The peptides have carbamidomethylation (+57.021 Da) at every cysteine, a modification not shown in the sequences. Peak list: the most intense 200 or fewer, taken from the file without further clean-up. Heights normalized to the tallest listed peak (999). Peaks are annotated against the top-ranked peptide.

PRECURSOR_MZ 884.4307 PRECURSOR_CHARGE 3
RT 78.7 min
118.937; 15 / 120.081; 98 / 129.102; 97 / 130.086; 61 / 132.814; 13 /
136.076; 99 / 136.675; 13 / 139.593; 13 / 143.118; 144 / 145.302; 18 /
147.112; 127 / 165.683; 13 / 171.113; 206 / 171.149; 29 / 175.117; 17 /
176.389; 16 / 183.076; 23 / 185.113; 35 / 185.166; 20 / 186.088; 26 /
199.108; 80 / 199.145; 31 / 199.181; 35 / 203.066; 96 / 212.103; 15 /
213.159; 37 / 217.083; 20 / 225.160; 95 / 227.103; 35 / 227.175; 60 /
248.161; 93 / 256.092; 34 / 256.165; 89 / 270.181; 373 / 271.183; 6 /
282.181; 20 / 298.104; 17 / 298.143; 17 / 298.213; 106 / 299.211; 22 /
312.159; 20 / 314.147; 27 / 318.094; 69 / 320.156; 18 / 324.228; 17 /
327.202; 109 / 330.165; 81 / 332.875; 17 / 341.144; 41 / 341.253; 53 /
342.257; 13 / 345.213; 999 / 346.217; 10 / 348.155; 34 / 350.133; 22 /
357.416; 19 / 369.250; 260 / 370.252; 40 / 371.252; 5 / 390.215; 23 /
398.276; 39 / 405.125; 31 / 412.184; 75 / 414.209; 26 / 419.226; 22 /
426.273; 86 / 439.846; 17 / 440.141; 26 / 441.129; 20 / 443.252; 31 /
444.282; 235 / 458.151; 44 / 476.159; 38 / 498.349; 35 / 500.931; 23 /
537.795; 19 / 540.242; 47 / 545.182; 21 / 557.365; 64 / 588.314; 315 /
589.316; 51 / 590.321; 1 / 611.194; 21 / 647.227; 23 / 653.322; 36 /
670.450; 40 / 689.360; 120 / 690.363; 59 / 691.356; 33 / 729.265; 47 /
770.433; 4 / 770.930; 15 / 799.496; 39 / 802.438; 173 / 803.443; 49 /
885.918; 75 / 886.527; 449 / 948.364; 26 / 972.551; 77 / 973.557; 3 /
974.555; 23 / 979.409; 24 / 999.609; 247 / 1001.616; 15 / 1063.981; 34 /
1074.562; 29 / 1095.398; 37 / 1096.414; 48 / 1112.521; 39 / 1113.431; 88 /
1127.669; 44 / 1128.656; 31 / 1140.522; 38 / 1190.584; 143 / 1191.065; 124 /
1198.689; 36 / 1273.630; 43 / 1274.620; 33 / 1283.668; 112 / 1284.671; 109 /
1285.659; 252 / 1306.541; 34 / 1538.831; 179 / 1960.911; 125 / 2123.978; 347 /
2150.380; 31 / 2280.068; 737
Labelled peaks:
345.21 y3
886.53 y8
270.18 y5-H2O²⁺
999.61 y9
444.28 y4
1538.83 y14
147.11 y1
327.20 y3-H2O
120.08 imm(F)
129.10 y1-H2O
203.07 b2
248.16 y2
1113.43 b11
426.27 y4-H2O
330.17 internal ISE
199.11 internal PT
412.18 internal PENA
318.09 b3
557.37 y5
130.09 y1-NH3
227.18 internal LI
1096.41 b11-NH3
540.24 internal PENAQ
1127.67 y10
458.15 b5-H2O
1273.63 y24-H2O²⁺
341.14 internal PEN
670.45 y6
799.50 y7
476.16 b5
213.16 internal IV
653.32 internal PENAQI
227.10 internal PE
199.18 internal LI-CO
405.13 b4
443.25 internal ISEL
314.15 internal NAQ
948.36 b10-H2O
186.09 internal NA
545.18 b6-H2O
217.08 internal SE
185.17 internal IV-CO
346.22 y3 M+1
Leading candidate: SDDSASTTSNFPENAQISELIVPTK
Chance of being right: 99%
Mods: none
Chemical formula: C112H179N29O45
Monoisotopic mass: 2650.2610 Da
Error: +3.5 ppm
Intensity explained: 46%
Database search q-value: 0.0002
Species: Drosophila melanogaster
Observed mass: 2650.270 Da
Order not shown by the fragments: S1-D2, S6-F11, P12-A15
Probable second peptide in the scan: GLVVGVYADEEDKNDAGILTPTGWK/3 at m/z 883.11, with b2 171.11, b4 369.25, y3 390.22, y5 588.31, y6 689.36, y9 972.55

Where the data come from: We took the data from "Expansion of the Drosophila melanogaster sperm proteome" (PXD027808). The biological material was derived from Drosophila melanogaster. Conditions of this sample: strain: w1118; material: sperm from seminal vesicles; time: 7 days old; medium: cornmeal medium. Digestion enzyme: trypsin. Recorded on Q Exactive.